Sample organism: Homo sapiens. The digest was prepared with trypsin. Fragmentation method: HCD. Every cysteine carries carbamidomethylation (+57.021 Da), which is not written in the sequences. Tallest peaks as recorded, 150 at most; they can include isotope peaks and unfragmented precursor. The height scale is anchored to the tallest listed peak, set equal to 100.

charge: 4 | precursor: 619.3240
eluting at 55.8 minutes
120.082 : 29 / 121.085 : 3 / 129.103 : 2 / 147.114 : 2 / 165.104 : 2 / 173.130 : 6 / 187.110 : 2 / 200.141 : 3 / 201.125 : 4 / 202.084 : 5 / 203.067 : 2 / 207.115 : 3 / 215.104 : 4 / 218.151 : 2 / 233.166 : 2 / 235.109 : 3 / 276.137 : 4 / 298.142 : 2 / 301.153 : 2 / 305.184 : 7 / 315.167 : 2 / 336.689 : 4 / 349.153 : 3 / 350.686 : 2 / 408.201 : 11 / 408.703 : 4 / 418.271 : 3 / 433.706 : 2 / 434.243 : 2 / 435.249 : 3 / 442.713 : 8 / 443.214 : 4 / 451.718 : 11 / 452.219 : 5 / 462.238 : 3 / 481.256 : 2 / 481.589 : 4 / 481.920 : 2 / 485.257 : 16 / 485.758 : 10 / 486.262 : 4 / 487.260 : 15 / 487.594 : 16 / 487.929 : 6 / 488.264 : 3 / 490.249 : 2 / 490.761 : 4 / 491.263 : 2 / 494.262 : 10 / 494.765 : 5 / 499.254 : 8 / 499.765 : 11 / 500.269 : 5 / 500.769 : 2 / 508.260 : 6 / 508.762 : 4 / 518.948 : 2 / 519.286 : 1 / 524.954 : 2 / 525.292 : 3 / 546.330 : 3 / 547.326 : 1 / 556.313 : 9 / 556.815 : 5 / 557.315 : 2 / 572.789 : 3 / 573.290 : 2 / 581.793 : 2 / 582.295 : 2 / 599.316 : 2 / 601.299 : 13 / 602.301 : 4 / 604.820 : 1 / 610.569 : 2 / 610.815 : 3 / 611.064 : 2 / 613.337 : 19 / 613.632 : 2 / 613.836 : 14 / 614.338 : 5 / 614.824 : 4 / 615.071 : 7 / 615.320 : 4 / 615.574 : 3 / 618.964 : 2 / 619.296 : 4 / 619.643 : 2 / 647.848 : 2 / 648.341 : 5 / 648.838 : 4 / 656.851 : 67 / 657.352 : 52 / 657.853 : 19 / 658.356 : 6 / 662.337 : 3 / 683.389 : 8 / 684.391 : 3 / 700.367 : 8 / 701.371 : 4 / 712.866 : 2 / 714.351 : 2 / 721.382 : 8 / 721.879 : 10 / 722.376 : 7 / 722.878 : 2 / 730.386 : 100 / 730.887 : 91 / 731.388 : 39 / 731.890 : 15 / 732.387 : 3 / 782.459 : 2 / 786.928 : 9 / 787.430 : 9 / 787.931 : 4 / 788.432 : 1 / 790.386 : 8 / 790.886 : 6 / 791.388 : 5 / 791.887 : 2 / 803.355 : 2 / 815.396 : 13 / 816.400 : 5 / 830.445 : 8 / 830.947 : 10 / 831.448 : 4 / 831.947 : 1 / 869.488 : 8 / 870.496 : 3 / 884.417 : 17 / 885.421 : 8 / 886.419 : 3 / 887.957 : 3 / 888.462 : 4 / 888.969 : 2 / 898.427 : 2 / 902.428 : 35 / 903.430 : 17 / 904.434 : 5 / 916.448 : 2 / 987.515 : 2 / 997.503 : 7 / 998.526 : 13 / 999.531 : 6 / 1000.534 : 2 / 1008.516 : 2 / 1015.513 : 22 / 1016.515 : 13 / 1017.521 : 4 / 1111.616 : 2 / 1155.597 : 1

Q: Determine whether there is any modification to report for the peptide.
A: No modification to report.

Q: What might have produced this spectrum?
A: {"TDRLDVDSLFSNIESVHQISAK": "99%"}

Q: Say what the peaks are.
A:
immonium F: 120.082
immonium F M+1: 121.085
y1-H2O: 129.103
y1: 147.114
int. SV: 187.110
y2-H2O: 200.141
y2-NH3: 201.125
int. SN: 202.084
int. DS: 203.067
int. FS-CO: 207.115
int. DV: 215.104
y2: 218.151
int. FS: 235.109
b5++: 301.153
y3: 305.184
int. SNI: 315.167
int. FSN: 349.153
b6++: 350.686
b7++: 408.201
b7++ M+1: 408.703
y4: 418.271
y8++: 435.249
b8-H2O++: 442.713
int. LDVD: 443.214
b8++: 451.718
b8++ M+1: 452.219
int. LFSN: 462.238
y13+++: 487.260
y13+++ M+1: 487.594
y13+++ M+2: 487.929
y13+++ M+3: 488.264
y9-H2O++: 490.761
y9-H2O++ M+1: 491.263
b9-H2O++: 499.254
y9++: 499.765
y9++ M+1: 500.269
y9++ M+2: 500.769
b9++: 508.260
b9++ M+1: 508.762
y14+++: 524.954
y14+++ M+1: 525.292
y5: 546.330
y10++: 556.313
y10++ M+1: 556.815
y10++ M+2: 557.315
b10-H2O++: 572.789
b10-H2O++ M+1: 573.290
b10++: 581.793
b10++ M+1: 582.295
b5: 601.299
b5 M+1: 602.301
y11-NH3++: 604.820
y11++: 613.337
y11++ M+1: 613.836
y11++ M+2: 614.338
precursor-H2O++++: 614.824
precursor-NH3++++: 615.071
precursor-NH3++++ M+1: 615.320
precursor-NH3++++ M+2: 615.574
y12-H2O++: 647.848
y12-NH3++: 648.341
y12-NH3++ M+1: 648.838
y12++: 656.851
y12++ M+1: 657.352
y12++ M+2: 657.853
y12++ M+3: 658.356
y6: 683.389
y6 M+1: 684.391
b6: 700.367
b6 M+1: 701.371
y13-H2O++: 721.382
y13-NH3++: 721.879
y13-NH3++ M+1: 722.376
y13-NH3++ M+2: 722.878
y13++: 730.386
y13++ M+1: 730.887
y13++ M+2: 731.388
y13++ M+3: 731.890
y7: 782.459
y14++: 786.928
y14++ M+1: 787.430
y14++ M+2: 787.931
y14++ M+3: 788.432
b7: 815.396
b7 M+1: 816.400
y15++: 830.445
y15++ M+1: 830.947
y15++ M+2: 831.448
y15++ M+3: 831.947
y8: 869.488
y8 M+1: 870.496
b8-H2O: 884.417
b8-H2O M+1: 885.421
b8-H2O M+2: 886.419
y16++: 887.957
y16++ M+1: 888.462
y16++ M+2: 888.969
b8: 902.428
b8 M+1: 903.430
b8 M+2: 904.434
a9: 987.515
b9-H2O: 997.503
y9: 998.526
y9 M+1: 999.531
y9 M+2: 1000.534
b9: 1015.513
b9 M+1: 1016.515
b9 M+2: 1017.521
y10: 1111.616

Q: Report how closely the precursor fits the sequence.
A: The calculated m/z comes out at 619.3185, for an error of +8.9 ppm.

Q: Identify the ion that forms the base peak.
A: m/z 730.386 is labelled y13++, which refers to the last 13 residues (FSNIESVHQISAK), charge 2+.

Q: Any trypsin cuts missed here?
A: 1 found, after R3.